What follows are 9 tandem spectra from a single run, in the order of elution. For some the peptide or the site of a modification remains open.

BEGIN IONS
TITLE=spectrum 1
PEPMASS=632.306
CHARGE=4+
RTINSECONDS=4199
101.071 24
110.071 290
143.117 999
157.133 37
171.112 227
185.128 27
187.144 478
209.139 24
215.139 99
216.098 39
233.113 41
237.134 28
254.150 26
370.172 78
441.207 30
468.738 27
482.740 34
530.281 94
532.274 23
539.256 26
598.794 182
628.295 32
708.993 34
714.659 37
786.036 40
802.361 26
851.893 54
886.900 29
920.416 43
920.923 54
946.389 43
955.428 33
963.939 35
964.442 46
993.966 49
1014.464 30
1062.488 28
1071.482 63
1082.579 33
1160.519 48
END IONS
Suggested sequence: GITINTSHVEYDTPTRHYAHVD
Conf.: 0.99
Specificity: one end was not made by the enzyme | Order not shown by the fragments: G1-I2, T3-I4, E10-D12, T13-Y18, V21-D22
Marked peaks: y2 (233.113), y3 (370.172), y4 (441.207), y10 2+ (598.794), y13 2+ (802.361), y14 2+ (851.893), y15 2+ (920.416), y16 2+ (963.939), y17 2+ (1014.464), y18 2+ (1071.482), y18 3+ (714.659), y20 3+ (786.036), b2 (171.112), y16-NH3 2+ (955.428), y18-H2O 2+ (1062.488), b3-H2O (254.150), a2 (143.117), IT-CO internal (187.144), HV-CO internal (209.139), IT internal (215.139), NT internal (216.098), HV internal (237.134), immonium H (110.071), y15 2+ isotope (920.923), y16 2+ isotope (964.442)

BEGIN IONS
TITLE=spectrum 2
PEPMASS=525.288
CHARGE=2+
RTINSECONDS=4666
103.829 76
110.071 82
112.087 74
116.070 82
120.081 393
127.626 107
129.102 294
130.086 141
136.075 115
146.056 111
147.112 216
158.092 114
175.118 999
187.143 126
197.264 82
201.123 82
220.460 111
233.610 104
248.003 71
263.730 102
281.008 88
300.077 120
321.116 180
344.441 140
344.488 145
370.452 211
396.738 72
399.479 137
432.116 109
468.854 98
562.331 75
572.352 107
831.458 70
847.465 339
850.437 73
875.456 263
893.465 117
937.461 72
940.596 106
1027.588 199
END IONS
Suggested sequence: no confident match

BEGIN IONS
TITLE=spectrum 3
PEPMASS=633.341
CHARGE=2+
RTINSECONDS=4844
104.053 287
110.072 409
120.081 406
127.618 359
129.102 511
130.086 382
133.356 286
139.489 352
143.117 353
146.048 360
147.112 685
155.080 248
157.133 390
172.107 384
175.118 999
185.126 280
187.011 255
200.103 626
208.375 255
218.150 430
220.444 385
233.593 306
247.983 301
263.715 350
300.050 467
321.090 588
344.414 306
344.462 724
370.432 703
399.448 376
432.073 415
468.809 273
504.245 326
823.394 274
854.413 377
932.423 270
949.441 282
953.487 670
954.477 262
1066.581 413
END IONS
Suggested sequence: QAIVAEVSEVAK and a sodium ion in place of a proton (+21.982 Da), position not fixed by the fragments
Conf.: 0.40
Marked peaks: y1 (147.112), y2 (218.150), y8 (854.413), y9 (953.487), y10 (1066.581), b2 (200.103), y1-H2O (129.102), y1-NH3 (130.086), b9-NH3 (932.423), a2 (172.107)

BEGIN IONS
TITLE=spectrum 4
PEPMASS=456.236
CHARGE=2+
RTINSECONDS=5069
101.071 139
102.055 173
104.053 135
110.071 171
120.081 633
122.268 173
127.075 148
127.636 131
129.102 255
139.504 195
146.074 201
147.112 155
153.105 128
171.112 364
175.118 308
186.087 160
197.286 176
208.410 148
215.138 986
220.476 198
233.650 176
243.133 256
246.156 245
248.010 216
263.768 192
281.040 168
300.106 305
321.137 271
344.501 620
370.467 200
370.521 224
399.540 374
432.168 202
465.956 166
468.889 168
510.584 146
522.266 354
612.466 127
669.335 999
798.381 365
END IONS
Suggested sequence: IEFFEAR
Conf.: 0.98
Specificity: one end was not made by the enzyme | Order not shown by the fragments: F4-E5
Marked peaks: y1 (175.118), y2 (246.156), y4 (522.266), y5 (669.335), y6 (798.381), b2 (243.133), a2 (215.138), immonium E (102.055), immonium F (120.081)

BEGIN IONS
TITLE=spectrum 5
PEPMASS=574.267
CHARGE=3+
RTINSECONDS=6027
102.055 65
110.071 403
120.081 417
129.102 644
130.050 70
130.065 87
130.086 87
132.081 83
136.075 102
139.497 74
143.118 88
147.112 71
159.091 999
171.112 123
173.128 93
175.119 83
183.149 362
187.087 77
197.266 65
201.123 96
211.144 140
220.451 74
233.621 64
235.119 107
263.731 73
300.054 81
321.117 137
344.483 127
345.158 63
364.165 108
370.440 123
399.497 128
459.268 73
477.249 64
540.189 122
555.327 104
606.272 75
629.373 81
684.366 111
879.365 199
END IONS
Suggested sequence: unidentified

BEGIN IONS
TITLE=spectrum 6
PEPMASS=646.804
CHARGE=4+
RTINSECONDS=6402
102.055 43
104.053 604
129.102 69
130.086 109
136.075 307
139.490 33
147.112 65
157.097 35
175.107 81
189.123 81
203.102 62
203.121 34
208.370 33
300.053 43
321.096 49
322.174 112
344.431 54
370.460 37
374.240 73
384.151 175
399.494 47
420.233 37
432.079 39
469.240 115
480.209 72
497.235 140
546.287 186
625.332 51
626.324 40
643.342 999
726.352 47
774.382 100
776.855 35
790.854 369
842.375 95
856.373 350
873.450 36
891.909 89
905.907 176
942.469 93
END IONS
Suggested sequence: TTDVTGTIELPEGVEMVMPGDNIK, carrying a potassium ion in place of a proton (+37.956 Da) at an undetermined site
Conf.: 0.40
Marked peaks: y1 (147.112), y3 (374.240), y5 (546.287), y6 (643.342), y6 2+ (322.174), y7 (774.382), y8 (873.450), b2 (203.102), y1-H2O (129.102), y1-NH3 (130.086), y6-H2O (625.332), a2 (175.107), GV internal (157.097), PGDN internal (384.151), PGDNI internal (497.235), immonium E (102.055), immonium M (104.053)

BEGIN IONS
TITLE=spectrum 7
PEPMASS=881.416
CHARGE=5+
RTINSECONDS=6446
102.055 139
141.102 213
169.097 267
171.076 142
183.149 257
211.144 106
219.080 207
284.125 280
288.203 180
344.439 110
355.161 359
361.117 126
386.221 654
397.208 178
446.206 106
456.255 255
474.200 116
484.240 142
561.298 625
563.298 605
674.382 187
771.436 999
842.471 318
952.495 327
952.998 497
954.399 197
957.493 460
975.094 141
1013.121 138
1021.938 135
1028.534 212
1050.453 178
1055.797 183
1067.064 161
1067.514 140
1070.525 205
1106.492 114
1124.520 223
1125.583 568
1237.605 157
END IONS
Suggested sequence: LRGEPSEGMLC[Glutathione]SFSELGISDDHSGIIELPADAPIGTDIR
Conf.: 0.35
Marked peaks: y2 (288.203), y5 (561.298), y6 (674.382), y7 (771.436), y7 2+ (386.221), y8 (842.471), y9 (957.493), y10 (1028.534), y11 (1125.583), y11 2+ (563.298), b4 (456.255), b10 (1070.525), b18 2+ (1106.492), b25 3+ (975.094), b27 3+ (1055.797), PA-CO internal (141.102), PA internal (169.097), LP-CO internal (183.149), LP internal (211.144), GEP internal (284.125), PADA internal (355.161), LPAD internal (397.208), PIGTD internal (484.240), immonium E (102.055)

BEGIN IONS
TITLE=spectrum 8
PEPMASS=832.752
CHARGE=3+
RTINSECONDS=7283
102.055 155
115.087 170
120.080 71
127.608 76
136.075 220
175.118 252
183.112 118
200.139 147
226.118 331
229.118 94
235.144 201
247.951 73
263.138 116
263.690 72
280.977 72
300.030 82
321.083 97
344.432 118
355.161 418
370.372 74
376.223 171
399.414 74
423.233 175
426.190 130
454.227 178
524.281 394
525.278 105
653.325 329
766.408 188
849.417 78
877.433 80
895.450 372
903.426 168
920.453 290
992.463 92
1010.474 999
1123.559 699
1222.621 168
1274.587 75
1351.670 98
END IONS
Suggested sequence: YVLMNVEAPQEVIDELETTFR
Conf.: 0.99
Specificity: one end was not made by the enzyme | Order not shown by the fragments: Y1-V2, M4-E7, P9-Q10, T19-F20
Marked peaks: y1 (175.118), y3 (423.233), y4 (524.281), y5 (653.325), y6 (766.408), y7 (895.450), y8 (1010.474), y9 (1123.559), y10 (1222.621), y11 (1351.670), b2 (263.138), b3 (376.223), b7 (849.417), b8 (920.453), y7-H2O (877.433), y8-H2O (992.463), b8-NH3 (903.426), a2 (235.144), PQ internal (226.118), VE internal (229.118), PQE internal (355.161), PQEV internal (454.227), immonium E (102.055), immonium F (120.080), immonium Y (136.075)

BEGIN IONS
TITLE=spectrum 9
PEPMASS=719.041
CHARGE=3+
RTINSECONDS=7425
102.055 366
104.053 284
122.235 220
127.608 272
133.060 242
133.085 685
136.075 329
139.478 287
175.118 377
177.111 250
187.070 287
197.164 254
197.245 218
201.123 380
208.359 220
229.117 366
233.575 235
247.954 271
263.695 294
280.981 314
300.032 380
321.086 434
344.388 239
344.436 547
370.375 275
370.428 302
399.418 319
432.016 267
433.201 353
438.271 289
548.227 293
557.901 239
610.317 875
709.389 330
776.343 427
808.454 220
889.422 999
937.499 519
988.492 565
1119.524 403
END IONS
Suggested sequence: [Delta:H(2)C(2)]-VVNVGDVVEVMVLDIDEER
Conf.: 0.75
Marked peaks: y1 (175.118), y3 (433.201), y4 (548.227), y6 (776.343), y7 (889.422), y8 (988.492), y9 (1119.524), b4 (438.271), b6 (610.317), b7 (709.389), b8 (808.454), b9 (937.499), a2 (197.164), VE-CO internal (201.123), VE internal (229.117), immonium E (102.055), immonium M (104.053)

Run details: Experimental condition: material: cell-free expression reaction (PURE system); time: 16 h at 37 °C; extract: tryptic digest. Digestion: trypsin. Recorded on Q Exactive.